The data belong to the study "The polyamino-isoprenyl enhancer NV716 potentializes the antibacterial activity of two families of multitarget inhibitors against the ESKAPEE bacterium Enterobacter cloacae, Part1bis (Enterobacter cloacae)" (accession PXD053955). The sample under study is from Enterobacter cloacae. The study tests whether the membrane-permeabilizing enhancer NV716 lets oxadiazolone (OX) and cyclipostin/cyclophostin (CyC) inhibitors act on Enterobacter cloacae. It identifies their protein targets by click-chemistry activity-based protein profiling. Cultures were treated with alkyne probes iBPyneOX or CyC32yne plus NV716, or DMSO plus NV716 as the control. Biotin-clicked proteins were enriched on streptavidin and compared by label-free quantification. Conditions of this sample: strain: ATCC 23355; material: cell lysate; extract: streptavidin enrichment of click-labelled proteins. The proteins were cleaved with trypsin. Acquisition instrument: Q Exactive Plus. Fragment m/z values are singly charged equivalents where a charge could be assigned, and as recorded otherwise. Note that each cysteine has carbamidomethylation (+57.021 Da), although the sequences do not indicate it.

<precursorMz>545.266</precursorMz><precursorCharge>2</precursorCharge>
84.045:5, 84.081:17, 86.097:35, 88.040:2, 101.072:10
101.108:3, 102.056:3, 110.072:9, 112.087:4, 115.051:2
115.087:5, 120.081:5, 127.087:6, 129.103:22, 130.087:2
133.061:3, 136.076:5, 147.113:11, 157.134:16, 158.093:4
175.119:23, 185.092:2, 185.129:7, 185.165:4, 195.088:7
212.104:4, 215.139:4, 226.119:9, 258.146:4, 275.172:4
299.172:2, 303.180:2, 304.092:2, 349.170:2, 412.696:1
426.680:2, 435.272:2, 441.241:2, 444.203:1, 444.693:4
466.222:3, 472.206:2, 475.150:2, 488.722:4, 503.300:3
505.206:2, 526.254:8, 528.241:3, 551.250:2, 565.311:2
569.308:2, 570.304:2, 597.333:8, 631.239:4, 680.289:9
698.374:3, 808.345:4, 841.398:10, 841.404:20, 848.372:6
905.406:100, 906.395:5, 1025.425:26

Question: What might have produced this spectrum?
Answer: LAPQEM[Oxidation]EQK, probability 99%

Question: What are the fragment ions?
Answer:
- y1, 147.113
- y2, 275.172
- y4, 551.250
- y5, 680.289
- y6, 808.345
- y7, 905.406
- y8++, 488.722
- b2, 185.129
- y1-H2O, 129.103
- y1-NH3, 130.087
- y2-NH3, 258.146
- y7-CH4SO, 841.404
- y7-H2O++, 444.203
- y7-NH3++, 444.693
- a2, 157.134
- PQ internal, 226.119
- PQEM[Oxidation]E internal, 631.239
- imm E-H2O, 84.045
- imm K-NH3, 84.081
- imm L/I, 86.097
- imm Q, 101.072
- imm K, 101.108
- imm E, 102.056

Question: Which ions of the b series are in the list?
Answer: b2.

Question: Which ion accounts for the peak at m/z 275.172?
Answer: It is y2 at m/z 275.172: the last 2 residues (QK), charge 1+.

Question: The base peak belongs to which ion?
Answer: The peak at m/z 905.406 belongs to y7, i.e. the last 7 residues (PQEMEQK), charge 1+.

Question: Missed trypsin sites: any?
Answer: None present.